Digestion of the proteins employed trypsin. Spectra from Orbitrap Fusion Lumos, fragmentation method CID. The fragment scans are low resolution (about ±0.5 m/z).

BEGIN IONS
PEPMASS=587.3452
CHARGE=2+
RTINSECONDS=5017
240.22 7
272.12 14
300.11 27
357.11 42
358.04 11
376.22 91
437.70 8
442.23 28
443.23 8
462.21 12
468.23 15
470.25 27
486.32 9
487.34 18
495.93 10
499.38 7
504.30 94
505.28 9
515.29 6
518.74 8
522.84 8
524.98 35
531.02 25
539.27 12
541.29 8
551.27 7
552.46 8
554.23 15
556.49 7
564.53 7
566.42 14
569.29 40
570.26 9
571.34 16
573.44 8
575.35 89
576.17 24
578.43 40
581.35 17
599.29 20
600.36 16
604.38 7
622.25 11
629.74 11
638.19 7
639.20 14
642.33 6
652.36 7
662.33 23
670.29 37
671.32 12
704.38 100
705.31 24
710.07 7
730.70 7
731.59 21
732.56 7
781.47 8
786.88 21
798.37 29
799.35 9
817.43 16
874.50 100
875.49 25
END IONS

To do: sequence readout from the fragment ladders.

The precursor sits at m/z 587.3452 with charge 2+, so the neutral mass is 1172.676 Da.

We read the y series from the C-terminus, starting from water plus a proton (19.018):
y1 376.22: +357.20 = K(+229.16)
y2 504.30: +128.08 = Q
y3 575.35: +71.05 = A
y4 704.38: +129.03 = E
y5 817.43: +113.05 = L/I
y6 874.50: +57.07 = G
Interval from the last y ion to the full peptide (MH+): 299.18 = a mass that would fit L/I + W

Starting from a proton (1.007), the b series reads from the N-terminus:
b2 300.11: +299.10 = a mass that would fit L/I + W
b3 357.11: +57.00 = G
b4 470.25: +113.14 = L/I
b5 599.29: +129.04 = E
b6 670.29: +71.00 = A
b7 798.37: +128.08 = Q
Remaining mass between the last b ion and MH+ - H2O: 357.30 = K(+229.16)

Result: <299.10>GLEAQK[+229.1629], incomplete where a mass is shown. Read L as L or I.

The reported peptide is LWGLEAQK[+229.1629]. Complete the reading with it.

LW accounts for the 299.10 gap (calc. 299.163).
Calculated mass 1172.676 Da; observed 1172.676 Da.

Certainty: 99%
Peaks accounted for: y_4 = 704.38, y_6 = 874.50, y_2 = 504.30, y_1 = 376.22, y_3 = 575.35, b_3 = 357.11, prec-H2O++ = 578.43, b_6 = 670.29, b_7 = 798.37, a_4 = 442.23, b_4 = 470.25, b_2 = 300.11, y_7++ = 531.02, y_6 13C = 875.49, y_3 13C = 576.17, y_4 13C = 705.31, b_5 = 599.29, b_5-H2O = 581.35, y_5 = 817.43, a_2 = 272.12, b_6 13C = 671.32, b_3 13C = 358.04, y_2 13C = 505.28, y_2-H2O = 486.32, b_7 13C = 799.35, y_6++ = 437.70, b_7-NH3 = 781.47, b_6-H2O = 652.36, a_6 = 642.33